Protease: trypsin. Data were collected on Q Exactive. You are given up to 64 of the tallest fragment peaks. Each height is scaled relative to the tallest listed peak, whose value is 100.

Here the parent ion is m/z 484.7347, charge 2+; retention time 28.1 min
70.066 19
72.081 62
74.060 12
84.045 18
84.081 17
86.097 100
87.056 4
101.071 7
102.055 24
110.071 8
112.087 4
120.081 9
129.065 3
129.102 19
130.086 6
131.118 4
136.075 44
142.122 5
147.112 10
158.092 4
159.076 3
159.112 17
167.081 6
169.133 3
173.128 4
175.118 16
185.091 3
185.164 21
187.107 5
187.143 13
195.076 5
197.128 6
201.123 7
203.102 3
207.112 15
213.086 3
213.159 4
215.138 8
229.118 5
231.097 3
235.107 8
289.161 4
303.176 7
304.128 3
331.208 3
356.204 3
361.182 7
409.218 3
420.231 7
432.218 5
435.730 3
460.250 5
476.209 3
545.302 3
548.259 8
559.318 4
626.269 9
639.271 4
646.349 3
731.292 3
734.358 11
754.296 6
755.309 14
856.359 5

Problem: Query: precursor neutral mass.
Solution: 967.455 Da. Working: subtract the proton mass 1.00728 from the m/z, then multiply by 2.

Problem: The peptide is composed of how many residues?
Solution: 9 residues in total.

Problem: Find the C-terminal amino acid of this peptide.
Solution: Arginine, i.e. R.

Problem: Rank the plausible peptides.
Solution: YASVC(cam)VGGR (98%)

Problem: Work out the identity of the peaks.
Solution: 72.08 (V immonium); 136.08 (Y immonium); 175.12 (y1); 207.11 (a2); 734.36 (y7); 548.26 (y5); 235.11 (b2); 112.09 (R-NH3 immonium); 158.09 (y1-NH3); 289.16 (y3); 304.13 (b3-H2O)

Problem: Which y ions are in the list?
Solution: y1, y3, y5 and y7.

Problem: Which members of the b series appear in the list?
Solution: b2.